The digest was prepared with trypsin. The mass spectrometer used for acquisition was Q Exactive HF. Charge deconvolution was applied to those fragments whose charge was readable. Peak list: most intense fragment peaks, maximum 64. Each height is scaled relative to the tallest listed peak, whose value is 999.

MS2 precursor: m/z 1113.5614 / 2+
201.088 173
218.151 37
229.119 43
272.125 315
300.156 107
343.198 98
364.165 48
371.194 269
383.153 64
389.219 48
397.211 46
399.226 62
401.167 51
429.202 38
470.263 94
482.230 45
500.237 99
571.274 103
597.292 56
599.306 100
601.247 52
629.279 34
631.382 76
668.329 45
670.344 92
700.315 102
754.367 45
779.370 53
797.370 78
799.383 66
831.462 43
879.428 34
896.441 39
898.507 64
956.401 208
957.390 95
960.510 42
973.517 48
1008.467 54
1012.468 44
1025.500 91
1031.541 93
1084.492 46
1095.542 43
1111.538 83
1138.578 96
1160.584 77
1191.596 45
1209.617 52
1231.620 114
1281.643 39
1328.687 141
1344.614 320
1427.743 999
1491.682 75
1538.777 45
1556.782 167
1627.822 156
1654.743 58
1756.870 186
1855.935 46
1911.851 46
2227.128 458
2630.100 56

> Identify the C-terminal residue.
Lysine (K)

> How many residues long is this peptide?
It contains 22 residues.

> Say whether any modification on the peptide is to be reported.
No, nothing to report.

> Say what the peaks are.
- 1427.743: y14
- 272.125: b3
- 371.194: b4
- 1756.870: y17
- 201.088: b2
- 1556.782: y15
- 1627.822: y16
- 1231.620: y12
- 300.156: EAV internal
- 599.306: b6
- 343.198: a4
- 470.263: b5
- 1031.541: y10
- 670.344: b7
- 1160.584: y11
- 631.382: y6
- 799.383: b8
- 399.226: EAVV internal
- 597.292: PVAEAE internal
- 401.167: AEAE internal
- 1855.935: y18
- 397.211: AEPV internal
- 1538.777: y15-H2O
- 831.462: y8
- 229.119: VE internal
- 960.510: y9
- 896.441: b9
- 429.202: VEAE internal
- 218.151: y2

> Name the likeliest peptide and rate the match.
* AEAVVEAEPVAEAEAESQVVAK, 99%

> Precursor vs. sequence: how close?
The expected m/z is 1113.5604, making the error +0.9 ppm.

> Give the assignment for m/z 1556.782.
The peak at m/z 1556.782 is the ion y15, which here means the last 15 residues (EPVAEAEAESQVVAK), charge 1+.

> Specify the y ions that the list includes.
y2, y6, y8, y9, y10, y11, y12, y14, y15, y16, y17 and y18.